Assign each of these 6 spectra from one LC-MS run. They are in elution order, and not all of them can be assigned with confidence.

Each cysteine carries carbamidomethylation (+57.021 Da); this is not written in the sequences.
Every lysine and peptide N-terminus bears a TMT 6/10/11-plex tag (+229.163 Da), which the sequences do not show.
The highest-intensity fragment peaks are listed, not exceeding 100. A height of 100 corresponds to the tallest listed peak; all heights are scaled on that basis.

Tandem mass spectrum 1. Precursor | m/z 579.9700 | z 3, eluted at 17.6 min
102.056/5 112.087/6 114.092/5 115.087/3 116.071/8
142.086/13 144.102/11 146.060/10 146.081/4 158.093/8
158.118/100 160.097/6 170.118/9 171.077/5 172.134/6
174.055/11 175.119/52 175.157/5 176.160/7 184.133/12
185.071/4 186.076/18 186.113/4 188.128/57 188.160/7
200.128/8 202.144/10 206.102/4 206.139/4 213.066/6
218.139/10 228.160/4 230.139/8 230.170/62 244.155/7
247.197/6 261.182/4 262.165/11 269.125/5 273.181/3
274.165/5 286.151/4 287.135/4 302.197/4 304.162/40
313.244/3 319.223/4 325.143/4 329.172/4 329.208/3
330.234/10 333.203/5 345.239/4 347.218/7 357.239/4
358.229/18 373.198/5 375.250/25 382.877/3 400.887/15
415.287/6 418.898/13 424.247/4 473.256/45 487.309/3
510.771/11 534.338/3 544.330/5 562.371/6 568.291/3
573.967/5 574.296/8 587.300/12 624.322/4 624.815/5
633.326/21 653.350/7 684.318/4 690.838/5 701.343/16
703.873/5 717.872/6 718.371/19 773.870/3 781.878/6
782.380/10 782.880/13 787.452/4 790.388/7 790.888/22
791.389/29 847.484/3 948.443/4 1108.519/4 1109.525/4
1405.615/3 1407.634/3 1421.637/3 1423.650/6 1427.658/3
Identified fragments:
- Imm-E, 102.056
- Imm-R-NH3, 112.087
- y1-NH3+, 158.093
- y1+, 175.119
- cleaved tag, 230.170
- y2-H2O+, 286.151
- y2-NH3+, 287.135
- y2+, 304.162
- a1+, 330.234
- b1+, 358.229
- y5++, 424.247
- b2+, 473.256
- y6-NH3++, 510.771
- int(GKE), 544.330
- parent-H2O+++, 573.967
- parent-NH3+++, 574.296
- b3+, 587.300
- y8-H2O++, 624.322
- y8-NH3++, 624.815
- y8++, 633.326
- b7++, 653.350
- b4-NH3+, 684.318
- y9++, 690.838
- b4+, 701.343
- b8++, 717.872
- y5+, 847.484
- b6+, 948.443
Match: QDNNW[+3.9949]GKEER
Assignment confidence: 90%
Alternative assignments: none
Protein match: Galectin-3 (Lgals3, P16110) | Precursor neutral mass: 1736.888 Da

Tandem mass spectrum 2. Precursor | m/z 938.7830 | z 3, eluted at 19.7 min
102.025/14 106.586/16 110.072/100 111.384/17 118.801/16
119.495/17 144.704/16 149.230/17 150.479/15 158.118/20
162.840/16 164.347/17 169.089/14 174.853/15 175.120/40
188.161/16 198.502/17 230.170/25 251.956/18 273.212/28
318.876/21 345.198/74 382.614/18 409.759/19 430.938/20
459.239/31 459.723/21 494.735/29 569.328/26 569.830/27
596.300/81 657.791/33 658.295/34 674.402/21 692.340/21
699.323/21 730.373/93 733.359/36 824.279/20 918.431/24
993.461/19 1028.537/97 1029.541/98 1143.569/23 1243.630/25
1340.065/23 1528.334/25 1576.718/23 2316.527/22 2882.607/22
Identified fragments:
- Imm-H, 110.072
- y1+, 175.120
- cleaved tag, 230.170
- b1+, 345.198
- b2+, 459.239
- b6++, 459.723
- b3+, 596.300
- b10++, 657.791
- b10++ M+1, 658.295
- y6+, 730.373
- b4+, 733.359
- b6+, 918.431
- y9+, 1028.537
- y9+ M+1, 1029.541
- y10+, 1143.569
Match: DNHHQGSHGDGAQVN[+0.9840]GIQPEEISR at M+2
Assignment confidence: 90%
Alternative assignments: none
Protein match: General vesicular transport factor p115 (Uso1, Q9Z1Z0) | Precursor neutral mass: 2813.327 Da (M+2 peak)

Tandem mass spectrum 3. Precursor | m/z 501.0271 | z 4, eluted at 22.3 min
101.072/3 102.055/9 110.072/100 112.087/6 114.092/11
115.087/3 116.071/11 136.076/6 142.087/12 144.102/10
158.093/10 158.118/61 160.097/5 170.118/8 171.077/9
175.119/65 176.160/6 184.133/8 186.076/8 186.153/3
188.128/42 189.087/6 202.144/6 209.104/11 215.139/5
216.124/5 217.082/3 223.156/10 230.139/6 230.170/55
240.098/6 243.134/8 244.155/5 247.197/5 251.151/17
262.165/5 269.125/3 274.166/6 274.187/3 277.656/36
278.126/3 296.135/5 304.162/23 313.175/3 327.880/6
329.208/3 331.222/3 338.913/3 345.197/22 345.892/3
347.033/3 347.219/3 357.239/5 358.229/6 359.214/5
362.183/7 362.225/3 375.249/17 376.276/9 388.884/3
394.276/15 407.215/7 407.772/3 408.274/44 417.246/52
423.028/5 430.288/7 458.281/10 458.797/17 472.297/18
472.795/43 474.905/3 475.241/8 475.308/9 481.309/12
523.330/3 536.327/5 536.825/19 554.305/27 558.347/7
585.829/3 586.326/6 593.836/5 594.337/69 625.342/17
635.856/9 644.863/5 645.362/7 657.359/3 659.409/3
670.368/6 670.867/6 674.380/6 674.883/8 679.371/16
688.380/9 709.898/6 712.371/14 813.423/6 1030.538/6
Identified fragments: no assignments
Match: no confident match
Precursor neutral mass: 2000.079 Da

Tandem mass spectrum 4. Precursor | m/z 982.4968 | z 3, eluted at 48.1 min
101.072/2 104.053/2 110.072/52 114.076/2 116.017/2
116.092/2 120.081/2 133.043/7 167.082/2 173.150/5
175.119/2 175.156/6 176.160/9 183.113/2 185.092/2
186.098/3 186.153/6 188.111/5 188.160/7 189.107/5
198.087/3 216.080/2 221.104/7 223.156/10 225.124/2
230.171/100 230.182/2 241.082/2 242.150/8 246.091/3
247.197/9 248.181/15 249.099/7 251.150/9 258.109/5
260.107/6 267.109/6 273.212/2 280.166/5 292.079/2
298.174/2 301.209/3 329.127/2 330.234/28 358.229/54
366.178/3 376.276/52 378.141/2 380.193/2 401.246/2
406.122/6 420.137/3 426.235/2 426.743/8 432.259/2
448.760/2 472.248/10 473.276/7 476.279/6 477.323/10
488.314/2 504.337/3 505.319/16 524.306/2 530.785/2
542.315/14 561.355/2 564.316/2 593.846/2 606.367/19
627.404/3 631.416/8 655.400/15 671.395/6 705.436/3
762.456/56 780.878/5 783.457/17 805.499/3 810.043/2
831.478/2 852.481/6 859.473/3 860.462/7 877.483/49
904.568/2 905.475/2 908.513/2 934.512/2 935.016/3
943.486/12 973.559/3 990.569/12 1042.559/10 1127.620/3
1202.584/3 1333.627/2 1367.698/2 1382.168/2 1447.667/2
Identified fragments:
- Imm-Q, 101.072
- Imm-M, 104.053
- Imm-H, 110.072
- Imm-C(cam), 133.043
- int(PS-H2O), 167.082
- int(PS), 185.092
- int(HL-CO), 223.156
- cleaved tag, 230.171
- int(IQ), 242.150
- int(MN), 246.091
- int(EH-H2O), 249.099
- int(HL), 251.150
- int(QE), 258.109
- int(CV), 260.107
- int(EH), 267.109
- int(PSI-H2O), 280.166
- int(CM), 292.079
- int(PSI), 298.174
- a1+, 330.234
- b1+, 358.229
- int(HLN[+0.9840]), 366.178
- y1+, 376.276
- int(EHL), 380.193
- int(CMN), 406.122
- int(CVC), 420.137
- int(PSIQ), 426.235
- y2+, 505.319
- b3-H2O+, 524.306
- b3+, 542.315
- y8++, 564.316
- y3+, 606.367
- a4+, 627.404
- b4+, 655.400
- y4+, 705.436
- y5+, 762.456
- b5+, 783.457
- y6-H2O+, 859.473
- y6-NH3+, 860.462
- y6+, 877.483
- b6+, 943.486
- y7+, 990.569
- b7+, 1042.559
- y8+, 1127.620
- b8+, 1202.584
- b9+, 1333.627
- y10-NH3+, 1367.698
- b10+, 1447.667
Match: QPSIQCVCMNLQEHLN[+0.9840]GVTEK at M+1
Assignment confidence: 90%
Alternative assignments: none
Protein match: Fructose-2,6-bisphosphatase TIGAR (Tigar, Q8BZA9) | Precursor neutral mass: 2944.469 Da (M+1 peak)

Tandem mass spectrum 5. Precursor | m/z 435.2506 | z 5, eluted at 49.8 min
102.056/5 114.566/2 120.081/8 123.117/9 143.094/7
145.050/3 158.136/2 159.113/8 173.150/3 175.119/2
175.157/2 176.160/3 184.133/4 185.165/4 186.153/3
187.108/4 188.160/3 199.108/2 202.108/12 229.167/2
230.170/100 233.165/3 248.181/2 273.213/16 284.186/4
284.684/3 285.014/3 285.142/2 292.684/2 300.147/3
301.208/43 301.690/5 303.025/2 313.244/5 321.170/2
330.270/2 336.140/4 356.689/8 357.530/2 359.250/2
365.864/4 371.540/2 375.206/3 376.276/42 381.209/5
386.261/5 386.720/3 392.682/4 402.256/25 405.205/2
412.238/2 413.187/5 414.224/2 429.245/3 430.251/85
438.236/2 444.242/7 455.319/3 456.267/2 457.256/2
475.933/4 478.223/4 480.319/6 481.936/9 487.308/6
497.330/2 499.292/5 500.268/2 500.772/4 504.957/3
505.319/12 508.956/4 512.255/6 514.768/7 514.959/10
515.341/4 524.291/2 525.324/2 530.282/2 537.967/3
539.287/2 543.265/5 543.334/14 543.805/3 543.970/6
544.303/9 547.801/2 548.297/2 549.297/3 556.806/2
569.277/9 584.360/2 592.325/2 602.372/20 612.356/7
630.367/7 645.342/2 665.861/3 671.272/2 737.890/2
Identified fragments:
- Imm-E, 102.056
- Imm-F, 120.081
- int(SV-CO), 159.113
- int(SV), 187.108
- cleaved tag, 230.170
- a1+, 273.213
- y3-H2O++, 292.684
- b1+, 301.208
- y3++, 301.690
- y1-NH3+, 359.250
- y5+++, 371.540
- y1+, 376.276
- a2+, 402.256
- b2-H2O+, 412.238
- b2+, 430.251
- y7+++, 444.242
- int(KP), 455.319
- y4++, 480.319
- y8+++, 481.936
- y2-H2O+, 487.308
- y2+, 505.319
- y9+++, 514.959
- a3+, 515.341
- b3-H2O+, 525.324
- b3+, 543.334
- y10+++, 543.970
- y10+++ M+1, 544.303
- y5-H2O++, 547.801
- y5-NH3++, 548.297
- y5++, 556.806
- y3-H2O+, 584.360
- y6++, 592.325
- y3+, 602.372
- b4-H2O+, 612.356
- b4+, 630.367
- y7++, 665.861
Match: AELSVIFADKPEK and a calcium ion in place of two protons (+37.947 Da), position not fixed by the fragments
Assignment confidence: 90%
Alternative assignments: none
Protein match: Long-chain-fatty-acid--CoA ligase 1 (Acsl1, P41216) | Precursor neutral mass: 2171.217 Da

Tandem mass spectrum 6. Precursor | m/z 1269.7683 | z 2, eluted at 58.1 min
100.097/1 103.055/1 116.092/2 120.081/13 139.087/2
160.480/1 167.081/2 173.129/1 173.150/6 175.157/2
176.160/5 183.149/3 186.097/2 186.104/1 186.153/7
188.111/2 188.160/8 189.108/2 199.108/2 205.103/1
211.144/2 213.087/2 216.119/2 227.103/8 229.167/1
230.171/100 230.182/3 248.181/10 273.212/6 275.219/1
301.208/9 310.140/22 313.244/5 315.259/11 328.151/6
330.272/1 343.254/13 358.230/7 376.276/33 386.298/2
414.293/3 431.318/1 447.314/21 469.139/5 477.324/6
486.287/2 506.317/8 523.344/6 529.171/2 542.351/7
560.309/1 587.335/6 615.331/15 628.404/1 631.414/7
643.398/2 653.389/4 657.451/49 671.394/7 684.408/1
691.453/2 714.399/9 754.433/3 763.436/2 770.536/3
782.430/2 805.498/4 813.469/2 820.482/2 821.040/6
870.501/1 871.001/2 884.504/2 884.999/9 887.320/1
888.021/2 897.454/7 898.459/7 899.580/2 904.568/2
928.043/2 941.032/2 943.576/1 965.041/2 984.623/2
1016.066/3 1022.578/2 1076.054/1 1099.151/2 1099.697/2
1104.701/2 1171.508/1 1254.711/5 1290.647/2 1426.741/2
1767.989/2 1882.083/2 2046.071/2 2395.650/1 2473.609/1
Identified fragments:
- Imm-F, 120.081
- cleaved tag, 230.171
- a1+, 315.259
- b1+, 343.254
- y1+, 376.276
- y2+, 447.314
- b2+, 506.317
- b3+, 653.389
- y4+, 657.451
- b9-H2O++, 754.433
- b9++, 763.436
- y5+, 770.536
- b4+, 782.430
- y11++, 821.040
- b11++, 884.504
- b11++ M+1, 884.999
- b5+, 897.454
- b5+ M+1, 898.459
- y6+, 899.580
- b12++, 941.032
- y8+, 1099.697
- b6+, 1254.711
- b11+, 1767.989
Match: IYFEDKIASLEIPLAK at M+1
Assignment confidence: 99%
Alternative assignments: none
Protein match: Titin (Ttn, A2ASS6) | Precursor neutral mass: 2537.522 Da (M+1 peak)

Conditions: The material is from Mus musculus. Sample details: strain: C57BL/6 background; material: tibialis anterior muscle; health: mixed: healthy and Duchenne muscular dystrophy models; time: 16 weeks of age; multiplexed genotypes: wild type, mdx, mdx52 (3 mice each); fraction: IEF fraction 61. For digestion, trypsin was used. Acquired on Q Exactive with HCD.